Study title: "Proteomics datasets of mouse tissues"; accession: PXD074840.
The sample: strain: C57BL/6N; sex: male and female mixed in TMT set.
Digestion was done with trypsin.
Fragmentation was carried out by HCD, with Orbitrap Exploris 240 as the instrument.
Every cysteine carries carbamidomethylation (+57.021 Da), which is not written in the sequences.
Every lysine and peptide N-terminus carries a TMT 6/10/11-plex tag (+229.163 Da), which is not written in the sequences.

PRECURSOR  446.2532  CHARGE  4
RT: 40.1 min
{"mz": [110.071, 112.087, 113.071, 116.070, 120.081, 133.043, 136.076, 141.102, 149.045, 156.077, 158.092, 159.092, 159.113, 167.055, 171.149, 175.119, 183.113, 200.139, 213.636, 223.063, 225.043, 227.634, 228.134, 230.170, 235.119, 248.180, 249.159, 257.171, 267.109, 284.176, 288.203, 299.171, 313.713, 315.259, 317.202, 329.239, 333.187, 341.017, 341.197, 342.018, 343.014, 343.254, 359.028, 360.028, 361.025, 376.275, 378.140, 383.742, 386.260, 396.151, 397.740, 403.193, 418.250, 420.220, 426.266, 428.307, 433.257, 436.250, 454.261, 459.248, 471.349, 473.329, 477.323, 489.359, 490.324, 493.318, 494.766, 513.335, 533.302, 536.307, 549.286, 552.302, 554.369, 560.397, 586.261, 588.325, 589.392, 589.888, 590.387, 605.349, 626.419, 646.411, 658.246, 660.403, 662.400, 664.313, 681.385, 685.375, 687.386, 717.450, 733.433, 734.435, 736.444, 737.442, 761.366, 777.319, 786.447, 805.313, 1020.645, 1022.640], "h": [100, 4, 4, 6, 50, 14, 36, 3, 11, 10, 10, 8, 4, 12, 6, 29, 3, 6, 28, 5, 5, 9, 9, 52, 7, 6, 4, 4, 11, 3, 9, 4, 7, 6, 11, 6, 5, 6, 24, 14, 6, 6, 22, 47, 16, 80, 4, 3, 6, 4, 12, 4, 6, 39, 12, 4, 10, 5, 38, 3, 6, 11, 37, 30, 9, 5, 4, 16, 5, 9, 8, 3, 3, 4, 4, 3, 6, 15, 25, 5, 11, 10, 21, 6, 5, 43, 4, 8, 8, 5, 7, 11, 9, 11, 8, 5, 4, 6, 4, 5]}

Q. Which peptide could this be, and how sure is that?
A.
1. SHLNLAMCHLK - 0.99

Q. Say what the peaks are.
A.
mz,ion
110.071,Imm-H
376.275,y1
230.170,intact tag
454.261,b2
489.359,y2
341.197,b4++
133.043,Imm-C(cam)
397.740,b5++
426.266,a2
626.419,y3
317.202,b1
433.257,b6++
227.634,b2++
313.713,y3++
471.349,y2-H2O
436.250,b2-H2O
494.766,y6++
299.171,int(NLA)
681.385,b4
786.447,y4
284.176,b3++
459.248,y5++

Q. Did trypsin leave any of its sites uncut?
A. Count: 0.

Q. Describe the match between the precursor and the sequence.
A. Since the calculated m/z is 446.2534, the error works out to -0.5 ppm.

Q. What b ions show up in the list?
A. b1, b2, b3, b4, b5 and b6.

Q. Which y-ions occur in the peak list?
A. y1, y2, y3, y4, y5 and y6.